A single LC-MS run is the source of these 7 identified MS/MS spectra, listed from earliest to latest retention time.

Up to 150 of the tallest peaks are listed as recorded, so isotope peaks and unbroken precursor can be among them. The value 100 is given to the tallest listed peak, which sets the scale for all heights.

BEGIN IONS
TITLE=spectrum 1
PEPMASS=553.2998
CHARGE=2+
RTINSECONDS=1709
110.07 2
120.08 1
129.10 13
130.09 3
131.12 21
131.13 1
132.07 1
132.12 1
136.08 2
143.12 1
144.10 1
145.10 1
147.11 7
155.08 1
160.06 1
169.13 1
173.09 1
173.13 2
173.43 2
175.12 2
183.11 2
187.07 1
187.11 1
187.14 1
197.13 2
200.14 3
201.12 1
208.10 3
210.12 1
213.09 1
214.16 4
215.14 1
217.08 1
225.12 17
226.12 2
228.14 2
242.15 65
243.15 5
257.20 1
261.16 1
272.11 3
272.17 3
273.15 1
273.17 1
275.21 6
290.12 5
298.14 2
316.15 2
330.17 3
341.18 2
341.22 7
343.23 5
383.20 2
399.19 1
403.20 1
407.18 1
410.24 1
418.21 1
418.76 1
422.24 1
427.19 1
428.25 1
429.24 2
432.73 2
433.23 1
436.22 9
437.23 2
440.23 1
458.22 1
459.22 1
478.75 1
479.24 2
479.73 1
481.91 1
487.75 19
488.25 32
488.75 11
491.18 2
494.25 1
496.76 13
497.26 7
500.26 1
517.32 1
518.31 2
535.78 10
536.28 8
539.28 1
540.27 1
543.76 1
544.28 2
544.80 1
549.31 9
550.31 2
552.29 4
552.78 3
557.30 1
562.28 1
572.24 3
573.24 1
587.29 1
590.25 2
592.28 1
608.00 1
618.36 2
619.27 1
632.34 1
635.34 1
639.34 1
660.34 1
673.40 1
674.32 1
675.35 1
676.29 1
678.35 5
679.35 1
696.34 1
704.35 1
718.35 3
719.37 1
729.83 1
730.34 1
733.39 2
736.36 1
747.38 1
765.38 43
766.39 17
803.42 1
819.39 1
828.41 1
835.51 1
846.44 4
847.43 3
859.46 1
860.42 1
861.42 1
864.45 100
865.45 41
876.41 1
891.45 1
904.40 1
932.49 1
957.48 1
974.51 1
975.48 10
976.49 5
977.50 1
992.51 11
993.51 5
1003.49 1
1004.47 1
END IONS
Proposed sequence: IQVSELC[+58.0055]KK
Conf.: 90%
Lower-ranked matches: nothing close
Observed mass: 1104.585 Da
Peak identities:
- y1-H2O, 129.10
- y1-NH3, 130.09
- y1, 147.11
- int(VS), 187.11
- int(QV-CO), 200.14
- a2, 214.16
- int(SE), 217.08
- b2-NH3, 225.12
- b2-NH3 M+1, 226.12
- int(QV), 228.14
- b2, 242.15
- b2 M+1, 243.15
- y2-H2O, 257.20
- y2, 275.21
- int(C[+58.0055]K), 290.12
- int(VSE-H2O), 298.14
- int(VSE), 316.15
- int(SEL), 330.17
- b3, 341.22
- y6^2, 383.20
- int(LC[+58.0055]K), 403.20
- b4-H2O, 410.24
- y3-H2O, 418.21
- b4, 428.25
- int(VSEL), 429.24
- y7^2, 432.73
- y7^2 M+1, 433.23
- y3, 436.22
- y3 M+1, 437.23
- y8-H2O^2, 487.75
- y8-NH3^2, 488.25
- y8-NH3^2 M+1, 488.75
- int(SELC[+58.0055]), 491.18
- y8^2, 496.76
- y8^2 M+1, 497.26
- b5-H2O, 539.28
- b5-NH3, 540.27
- y4, 549.31
- y4 M+1, 550.31
- b5, 557.30
- y5-H2O, 660.34
- y5, 678.35
- y5 M+1, 679.35
- y6-H2O, 747.38
- y6, 765.38
- y6 M+1, 766.39
- y7-H2O, 846.44
- y7-H2O M+1, 847.43
- y7, 864.45
- y7 M+1, 865.45
- y8-NH3, 975.48
- y8-NH3 M+1, 976.49
- y8-NH3 M+2, 977.50
- y8, 992.51
- y8 M+1, 993.51

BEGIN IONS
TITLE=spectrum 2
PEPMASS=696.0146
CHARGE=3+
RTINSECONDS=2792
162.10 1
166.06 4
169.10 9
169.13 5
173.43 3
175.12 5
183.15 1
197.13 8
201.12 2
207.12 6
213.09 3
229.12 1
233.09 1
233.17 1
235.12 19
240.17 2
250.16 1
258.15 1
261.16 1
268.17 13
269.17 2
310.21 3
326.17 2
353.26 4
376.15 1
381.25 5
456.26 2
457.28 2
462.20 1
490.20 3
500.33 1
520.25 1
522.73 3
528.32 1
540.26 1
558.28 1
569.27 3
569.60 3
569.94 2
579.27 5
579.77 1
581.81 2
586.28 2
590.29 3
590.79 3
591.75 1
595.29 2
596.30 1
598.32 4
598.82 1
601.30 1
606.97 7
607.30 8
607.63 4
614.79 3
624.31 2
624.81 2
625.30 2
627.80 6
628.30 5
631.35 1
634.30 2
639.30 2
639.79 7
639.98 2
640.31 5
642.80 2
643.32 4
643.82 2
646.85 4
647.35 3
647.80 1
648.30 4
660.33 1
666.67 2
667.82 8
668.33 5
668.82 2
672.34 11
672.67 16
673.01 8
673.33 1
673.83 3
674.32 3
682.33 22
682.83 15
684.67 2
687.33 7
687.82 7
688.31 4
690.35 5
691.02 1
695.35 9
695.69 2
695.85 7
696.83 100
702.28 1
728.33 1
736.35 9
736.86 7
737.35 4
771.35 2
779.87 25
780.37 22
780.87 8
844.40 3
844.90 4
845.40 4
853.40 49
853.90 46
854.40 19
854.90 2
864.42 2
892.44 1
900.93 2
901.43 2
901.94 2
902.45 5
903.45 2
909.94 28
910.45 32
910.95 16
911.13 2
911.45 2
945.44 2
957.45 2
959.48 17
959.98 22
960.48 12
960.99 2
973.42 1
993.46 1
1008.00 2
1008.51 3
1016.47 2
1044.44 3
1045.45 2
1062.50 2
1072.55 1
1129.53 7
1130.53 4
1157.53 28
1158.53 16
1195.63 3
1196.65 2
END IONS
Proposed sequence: APVIFSHSSAYSLC[+58.0055]PHRR
Conf.: 90%
Lower-ranked matches: nothing close
Observed mass: 2085.022 Da
Peak identities:
- b2, 169.10
- y1, 175.12
- a3, 240.17
- b3-H2O, 250.16
- b3, 268.17
- b3 M+1, 269.17
- int(PVI), 310.21
- a4, 353.26
- b4, 381.25
- int(PVIF), 457.28
- a5, 500.33
- b5, 528.32
- y15^3, 606.97
- y15^3 M+1, 607.30
- y15^3 M+2, 607.63
- b12^2, 624.31
- b12^2 M+1, 624.81
- b12^2 M+2, 625.30
- y16^3, 639.98
- y11^2, 667.82
- y11^2 M+1, 668.33
- y11^2 M+2, 668.82
- y17^3, 672.34
- y17^3 M+1, 672.67
- y17^3 M+2, 673.01
- y17^3 M+3, 673.33
- y12^2, 736.35
- y12^2 M+1, 736.86
- y12^2 M+2, 737.35
- y13-NH3^2, 771.35
- y13^2, 779.87
- y13^2 M+1, 780.37
- y13^2 M+2, 780.87
- y14-H2O^2, 844.40
- y14-H2O^2 M+1, 844.90
- y14-H2O^2 M+2, 845.40
- y14^2, 853.40
- y14^2 M+1, 853.90
- y14^2 M+2, 854.40
- y14^2 M+3, 854.90
- y15-H2O^2, 900.93
- y15-NH3^2, 901.43
- y15-NH3^2 M+1, 901.94
- y15^2, 909.94
- y15^2 M+1, 910.45
- y15^2 M+2, 910.95
- y15^2 M+3, 911.45
- y16^2, 959.48
- y16^2 M+1, 959.98
- y16^2 M+2, 960.48
- y16^2 M+3, 960.99
- y17^2, 1008.00
- y17^2 M+1, 1008.51

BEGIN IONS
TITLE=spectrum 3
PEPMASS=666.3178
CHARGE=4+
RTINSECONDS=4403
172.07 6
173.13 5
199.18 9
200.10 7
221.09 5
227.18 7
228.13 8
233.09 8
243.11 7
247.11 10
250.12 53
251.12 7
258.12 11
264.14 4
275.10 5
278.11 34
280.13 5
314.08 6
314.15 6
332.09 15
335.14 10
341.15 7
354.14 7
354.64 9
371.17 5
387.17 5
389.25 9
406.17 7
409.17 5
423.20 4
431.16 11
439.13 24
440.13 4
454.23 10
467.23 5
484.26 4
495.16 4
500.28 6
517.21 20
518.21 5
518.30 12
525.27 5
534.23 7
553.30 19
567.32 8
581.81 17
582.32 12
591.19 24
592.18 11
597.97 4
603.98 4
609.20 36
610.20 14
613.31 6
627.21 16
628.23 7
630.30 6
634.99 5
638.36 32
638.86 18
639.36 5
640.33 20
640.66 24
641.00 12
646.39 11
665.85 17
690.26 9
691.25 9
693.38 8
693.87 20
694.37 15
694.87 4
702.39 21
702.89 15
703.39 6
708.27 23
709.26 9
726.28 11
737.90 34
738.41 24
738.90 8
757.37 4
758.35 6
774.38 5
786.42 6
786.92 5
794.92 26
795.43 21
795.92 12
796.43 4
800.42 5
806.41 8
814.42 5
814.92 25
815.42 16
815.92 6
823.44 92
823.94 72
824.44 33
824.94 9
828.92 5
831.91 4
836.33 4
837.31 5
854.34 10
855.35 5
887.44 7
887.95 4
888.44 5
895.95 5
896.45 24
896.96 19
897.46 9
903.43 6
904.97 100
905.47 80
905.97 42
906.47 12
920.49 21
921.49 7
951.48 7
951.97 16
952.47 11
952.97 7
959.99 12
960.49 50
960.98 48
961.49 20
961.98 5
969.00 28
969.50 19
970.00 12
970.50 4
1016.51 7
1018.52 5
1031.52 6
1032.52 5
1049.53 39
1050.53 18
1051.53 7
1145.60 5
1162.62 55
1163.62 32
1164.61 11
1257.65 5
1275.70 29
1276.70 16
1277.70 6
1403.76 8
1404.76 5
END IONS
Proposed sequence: NYC[+58.0055]STVQYGNAQIIEC[+58.0055]LKENKK
Conf.: 90%
Lower-ranked matches: nothing close
Observed mass: 2661.242 Da
Peak identities:
- int(GN), 172.07
- int(II-CO), 199.18
- int(AQ), 200.10
- int(YG), 221.09
- int(II), 227.18
- int(VQ), 228.13
- int(GNA), 243.11
- int(C[+58.0055]L-CO), 247.11
- a2, 250.12
- a2 M+1, 251.12
- int(C[+58.0055]L), 275.10
- b2, 278.11
- int(NAQ), 314.15
- int(YGN), 335.14
- int(GNAQ), 371.17
- y3, 389.25
- int(YGNA), 406.17
- b3, 439.13
- b3 M+1, 440.13
- y4-H2O, 500.28
- y4, 518.30
- y8^2, 525.27
- y9^2, 581.81
- y9^2 M+1, 582.32
- b5-H2O, 609.20
- b5-H2O M+1, 610.20
- b5, 627.21
- y10^2, 638.36
- y10^2 M+1, 638.86
- y10^2 M+2, 639.36
- y5, 646.39
- y11-H2O^2, 693.38
- y11-NH3^2, 693.87
- y11-NH3^2 M+1, 694.37
- y11-NH3^2 M+2, 694.87
- y11^2, 702.39
- y11^2 M+1, 702.89
- y11^2 M+2, 703.39
- b6-H2O, 708.27
- b6-H2O M+1, 709.26
- b6, 726.28
- y12^2, 737.90
- y12^2 M+1, 738.41
- y12^2 M+2, 738.90
- y13-NH3^2, 786.42
- y13-NH3^2 M+1, 786.92
- y13^2, 794.92
- y13^2 M+1, 795.43
- y13^2 M+2, 795.92
- y13^2 M+3, 796.43
- y14-H2O^2, 814.42
- y14-NH3^2, 814.92
- y14-NH3^2 M+1, 815.42
- y14-NH3^2 M+2, 815.92
- y14^2, 823.44
- y14^2 M+1, 823.94
- y14^2 M+2, 824.44
- y14^2 M+3, 824.94
- b7-H2O, 836.33
- b7-NH3, 837.31
- b7, 854.34
- b7 M+1, 855.35
- y15-NH3^2, 896.45
- y15-NH3^2 M+1, 896.96
- y15-NH3^2 M+2, 897.46
- y15^2, 904.97
- y15^2 M+1, 905.47
- y15^2 M+2, 905.97
- y15^2 M+3, 906.47
- y7, 920.49
- y7 M+1, 921.49
- y16-H2O^2, 959.99
- y16-NH3^2, 960.49
- y16-NH3^2 M+1, 960.98
- y16-NH3^2 M+2, 961.49
- y16-NH3^2 M+3, 961.98
- y16^2, 969.00
- y16^2 M+1, 969.50
- y16^2 M+2, 970.00
- y16^2 M+3, 970.50
- y17^2, 1018.52
- y8-H2O, 1031.52
- y8-H2O M+1, 1032.52
- y8, 1049.53
- y8 M+1, 1050.53
- y8 M+2, 1051.53
- y9-NH3, 1145.60
- y9, 1162.62
- y9 M+1, 1163.62
- y9 M+2, 1164.61
- y10, 1275.70
- y10 M+1, 1276.70
- y10 M+2, 1277.70
- y11, 1403.76
- y11 M+1, 1404.76

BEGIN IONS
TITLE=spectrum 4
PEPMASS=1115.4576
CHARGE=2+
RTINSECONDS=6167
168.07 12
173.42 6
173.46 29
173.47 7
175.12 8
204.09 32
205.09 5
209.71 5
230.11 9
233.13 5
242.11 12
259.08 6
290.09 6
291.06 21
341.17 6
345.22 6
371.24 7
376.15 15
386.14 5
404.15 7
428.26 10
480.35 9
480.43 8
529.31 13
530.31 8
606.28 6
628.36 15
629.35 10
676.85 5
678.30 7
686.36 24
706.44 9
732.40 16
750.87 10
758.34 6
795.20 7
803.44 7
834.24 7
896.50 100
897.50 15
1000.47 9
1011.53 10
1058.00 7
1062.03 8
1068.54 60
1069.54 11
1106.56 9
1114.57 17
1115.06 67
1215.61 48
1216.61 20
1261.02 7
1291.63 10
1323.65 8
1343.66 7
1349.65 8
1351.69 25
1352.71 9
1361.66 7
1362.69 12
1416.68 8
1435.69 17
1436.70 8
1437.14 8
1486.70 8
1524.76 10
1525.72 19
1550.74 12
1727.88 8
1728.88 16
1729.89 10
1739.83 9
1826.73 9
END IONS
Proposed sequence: C[+58.0055]ELC[+58.0055]DDGYFGDPLGSNGPVR
Conf.: 90%
Lower-ranked matches: nothing close
Observed mass: 2228.901 Da
Peak identities:
- y1, 175.12
- b2, 291.06
- y3, 371.24
- a3, 376.15
- b3-H2O, 386.14
- b3, 404.15
- y4, 428.26
- y6, 629.35
- y7, 686.36
- b6, 795.20
- b7-H2O, 834.24
- y9, 896.50
- y9 M+1, 897.50
- y10, 1011.53
- y11, 1068.54
- y11 M+1, 1069.54
- y12, 1215.61
- y12 M+1, 1216.61
- y13-NH3, 1361.66
- y13-NH3 M+1, 1362.69
- y14, 1435.69
- y14 M+1, 1436.70
- y15, 1550.74
- y17, 1826.73

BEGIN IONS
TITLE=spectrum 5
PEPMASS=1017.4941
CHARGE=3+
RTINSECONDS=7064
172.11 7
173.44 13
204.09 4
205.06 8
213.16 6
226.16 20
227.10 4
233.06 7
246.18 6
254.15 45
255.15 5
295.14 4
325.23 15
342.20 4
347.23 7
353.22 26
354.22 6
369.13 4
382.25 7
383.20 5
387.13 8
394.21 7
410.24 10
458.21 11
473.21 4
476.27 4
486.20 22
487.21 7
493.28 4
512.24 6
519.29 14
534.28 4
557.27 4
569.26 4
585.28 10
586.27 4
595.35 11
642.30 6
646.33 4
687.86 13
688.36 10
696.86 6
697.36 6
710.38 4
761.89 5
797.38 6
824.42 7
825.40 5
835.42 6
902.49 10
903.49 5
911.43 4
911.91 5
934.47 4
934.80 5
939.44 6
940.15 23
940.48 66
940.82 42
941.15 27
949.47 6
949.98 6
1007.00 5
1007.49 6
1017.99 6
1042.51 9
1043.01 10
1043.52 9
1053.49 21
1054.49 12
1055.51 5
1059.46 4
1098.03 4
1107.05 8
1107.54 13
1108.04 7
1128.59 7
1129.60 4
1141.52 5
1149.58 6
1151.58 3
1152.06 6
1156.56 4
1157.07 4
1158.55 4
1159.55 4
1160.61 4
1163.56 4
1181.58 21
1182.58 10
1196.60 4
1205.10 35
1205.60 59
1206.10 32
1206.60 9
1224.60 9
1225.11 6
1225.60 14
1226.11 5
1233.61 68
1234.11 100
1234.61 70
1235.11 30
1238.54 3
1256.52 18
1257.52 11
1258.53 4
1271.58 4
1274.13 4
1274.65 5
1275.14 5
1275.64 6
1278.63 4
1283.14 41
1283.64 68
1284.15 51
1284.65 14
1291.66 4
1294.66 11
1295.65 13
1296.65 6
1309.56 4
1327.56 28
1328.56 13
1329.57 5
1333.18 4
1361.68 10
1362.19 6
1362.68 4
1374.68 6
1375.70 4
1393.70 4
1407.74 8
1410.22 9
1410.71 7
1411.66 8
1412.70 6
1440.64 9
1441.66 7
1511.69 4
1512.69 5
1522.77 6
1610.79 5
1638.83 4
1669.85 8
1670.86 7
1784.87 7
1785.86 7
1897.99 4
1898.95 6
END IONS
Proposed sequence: C[+58.0055]APGVVGPVEADIDFDIIKNDNDTFTVK
Conf.: 90%
Lower-ranked matches: nothing close
Observed mass: 3049.460 Da
Peak identities:
- a2, 205.06
- b2, 233.06
- y2, 246.18
- int(PGV), 254.15
- int(PGV) M+1, 255.15
- int(DII), 342.20
- y3, 347.23
- int(PGVV), 353.22
- int(PGVV) M+1, 354.22
- b4-H2O, 369.13
- int(GPVE), 383.20
- b4, 387.13
- int(PGVVG), 410.24
- a5, 458.21
- b5, 486.20
- b5 M+1, 487.21
- int(PVEAD), 512.24
- a6, 557.27
- b6, 585.28
- b6 M+1, 586.27
- y5, 595.35
- b7, 642.30
- y6, 710.38
- y13^2, 761.89
- y7, 824.42
- y14^2, 835.42
- y8, 939.44
- y26^3, 940.15
- y16-H2O^2, 940.48
- y16^2, 949.47
- y16^2 M+1, 949.98
- y17^2, 1007.00
- y17^2 M+1, 1007.49
- y18^2, 1042.51
- y18^2 M+1, 1043.01
- y18^2 M+2, 1043.52
- y9, 1053.49
- y9 M+1, 1054.49
- y9 M+2, 1055.51
- y19-H2O^2, 1098.03
- y19^2, 1107.05
- y19^2 M+1, 1107.54
- y19^2 M+2, 1108.04
- y20^2, 1156.56
- y20^2 M+1, 1157.07
- y10, 1181.58
- y10 M+1, 1182.58
- y21-NH3^2, 1196.60
- y21^2, 1205.10
- y21^2 M+1, 1205.60
- y21^2 M+2, 1206.10
- y21^2 M+3, 1206.60
- y22-H2O^2, 1224.60
- y22-H2O^2 M+1, 1225.11
- y22-H2O^2 M+2, 1225.60
- y22-H2O^2 M+3, 1226.11
- y22^2, 1233.61
- y22^2 M+1, 1234.11
- y22^2 M+2, 1234.61
- y22^2 M+3, 1235.11
- y23-H2O^2, 1274.13
- y23-H2O^2 M+1, 1274.65
- y23-H2O^2 M+2, 1275.14
- y23-H2O^2 M+3, 1275.64
- y23^2, 1283.14
- y23^2 M+1, 1283.64
- y23^2 M+2, 1284.15
- y23^2 M+3, 1284.65
- y11, 1294.66
- y11 M+1, 1295.65
- y11 M+2, 1296.65
- y12, 1407.74
- y13, 1522.77
- y14, 1669.85
- y14 M+1, 1670.86
- y15, 1784.87
- y15 M+1, 1785.86

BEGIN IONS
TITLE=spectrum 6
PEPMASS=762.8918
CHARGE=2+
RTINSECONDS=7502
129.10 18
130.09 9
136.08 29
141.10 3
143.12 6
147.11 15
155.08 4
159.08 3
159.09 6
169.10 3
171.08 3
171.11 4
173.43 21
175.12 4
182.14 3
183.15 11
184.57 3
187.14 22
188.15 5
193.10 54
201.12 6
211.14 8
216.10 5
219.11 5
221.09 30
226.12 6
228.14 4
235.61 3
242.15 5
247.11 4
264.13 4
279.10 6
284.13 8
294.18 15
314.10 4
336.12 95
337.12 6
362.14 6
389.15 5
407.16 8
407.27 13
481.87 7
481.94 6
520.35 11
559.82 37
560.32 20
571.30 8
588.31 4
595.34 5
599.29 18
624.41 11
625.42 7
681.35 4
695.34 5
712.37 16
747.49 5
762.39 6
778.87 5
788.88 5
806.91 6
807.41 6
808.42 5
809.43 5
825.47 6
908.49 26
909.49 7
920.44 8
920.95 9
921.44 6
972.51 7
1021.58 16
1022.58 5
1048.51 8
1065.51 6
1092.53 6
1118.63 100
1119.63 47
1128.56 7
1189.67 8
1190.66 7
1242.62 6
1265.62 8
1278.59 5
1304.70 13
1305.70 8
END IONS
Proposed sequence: GYDAPLC[+58.0055]NLILFK
Conf.: 90%
Lower-ranked matches: nothing close
Observed mass: 1523.769 Da
Peak identities:
- y1-H2O, 129.10
- y1-NH3, 130.09
- Y immonium, 136.08
- int(AP-CO), 141.10
- y1, 147.11
- int(AP), 169.10
- int(PL-CO), 183.15
- a2, 193.10
- int(PL), 211.14
- b2, 221.09
- int(NL), 228.14
- int(YD), 279.10
- int(DAP), 284.13
- y2, 294.18
- b3, 336.12
- b3 M+1, 337.12
- b4-H2O, 389.15
- b4, 407.16
- y3, 407.27
- y4, 520.35
- y9^2, 559.82
- y9^2 M+1, 560.32
- y10^2, 595.34
- b6-H2O, 599.29
- int(PLC[+58.0055]NLI), 712.37
- y7, 908.49
- y7 M+1, 909.49
- y8, 1021.58
- y8 M+1, 1022.58
- y9, 1118.63
- y9 M+1, 1119.63
- y10, 1189.67
- y10 M+1, 1190.66
- y11, 1304.70
- y11 M+1, 1305.70

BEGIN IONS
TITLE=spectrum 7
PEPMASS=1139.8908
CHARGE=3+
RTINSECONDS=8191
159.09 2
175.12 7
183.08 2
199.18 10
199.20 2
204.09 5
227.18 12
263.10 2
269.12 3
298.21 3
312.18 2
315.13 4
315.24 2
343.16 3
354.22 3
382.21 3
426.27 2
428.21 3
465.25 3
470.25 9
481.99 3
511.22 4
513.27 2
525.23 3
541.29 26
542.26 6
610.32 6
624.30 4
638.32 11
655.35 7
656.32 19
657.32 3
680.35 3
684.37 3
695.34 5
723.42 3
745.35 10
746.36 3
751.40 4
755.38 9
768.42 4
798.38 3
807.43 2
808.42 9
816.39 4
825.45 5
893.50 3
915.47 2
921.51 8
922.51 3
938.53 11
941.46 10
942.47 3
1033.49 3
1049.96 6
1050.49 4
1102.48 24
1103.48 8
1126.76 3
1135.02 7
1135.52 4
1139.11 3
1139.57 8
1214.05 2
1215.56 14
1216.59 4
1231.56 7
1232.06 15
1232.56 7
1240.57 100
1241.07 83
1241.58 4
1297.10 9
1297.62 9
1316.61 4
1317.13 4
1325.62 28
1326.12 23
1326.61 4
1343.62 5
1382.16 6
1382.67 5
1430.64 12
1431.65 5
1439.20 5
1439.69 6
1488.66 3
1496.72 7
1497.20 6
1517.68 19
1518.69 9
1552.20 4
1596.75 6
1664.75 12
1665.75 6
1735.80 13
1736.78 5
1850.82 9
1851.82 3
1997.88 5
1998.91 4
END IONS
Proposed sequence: ILAQDNLGLPNGLTFDAFSSQLC[+58.0055]WVDAGTHR
Conf.: 90%
Lower-ranked matches: nothing close
Observed mass: 3416.651 Da
Peak identities:
- W immonium, 159.09
- y1, 175.12
- a2, 199.18
- b2, 227.18
- int(FD), 263.10
- int(PNG), 269.12
- b3, 298.21
- y2, 312.18
- int(AQD), 315.13
- int(DNL), 343.16
- int(GLPN), 382.21
- b4, 426.27
- int(LAQD), 428.21
- y4, 470.25
- b6-NH3, 638.32
- b6, 655.35
- y6, 656.32
- y6 M+1, 657.32
- b7-NH3, 751.40
- y7, 755.38
- b7, 768.42
- b8-H2O, 807.43
- b8-NH3, 808.42
- b8, 825.45
- b9-NH3, 921.51
- b9-NH3 M+1, 922.51
- b9, 938.53
- y8, 941.46
- y8 M+1, 942.47
- y18^2, 1049.96
- y9, 1102.48
- y9 M+1, 1103.48
- y20^2, 1135.02
- y20^2 M+1, 1135.52
- y10, 1215.56
- y22-H2O^2, 1231.56
- y22-NH3^2, 1232.06
- y22-NH3^2 M+1, 1232.56
- y22^2, 1240.57
- y22^2 M+1, 1241.07
- y22^2 M+2, 1241.58
- y23^2, 1297.10
- y23^2 M+1, 1297.62
- y24-H2O^2, 1316.61
- y24-H2O^2 M+1, 1317.13
- y24^2, 1325.62
- y24^2 M+1, 1326.12
- y24^2 M+2, 1326.61
- y11, 1343.62
- y25^2, 1382.16
- y25^2 M+1, 1382.67
- y12, 1430.64
- y12 M+1, 1431.65
- y26^2, 1439.20
- y26^2 M+1, 1439.69
- y27^2, 1496.72
- y27^2 M+1, 1497.20
- y13, 1517.68
- y13 M+1, 1518.69
- y14, 1664.75
- y14 M+1, 1665.75
- y15, 1735.80
- y16, 1850.82
- y16 M+1, 1851.82
- y17, 1997.88
- y17 M+1, 1998.91

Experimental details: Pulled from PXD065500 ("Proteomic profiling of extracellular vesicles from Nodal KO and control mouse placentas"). Origin (species): Mus musculus. Extracellular vesicles were isolated from embryonic day 10.5 placentas of control mice and mice with a uterine-specific Nodal knockout. Proteomes of the vesicles were compared to see whether they reflect impaired placentation and midgestational pregnancy complications. The sample: material: placental extracellular vesicles; time: embryonic day 10.5; extract: size exclusion chromatography EVs, gel band. The protease used was trypsin. The measurements were made on Orbitrap Fusion.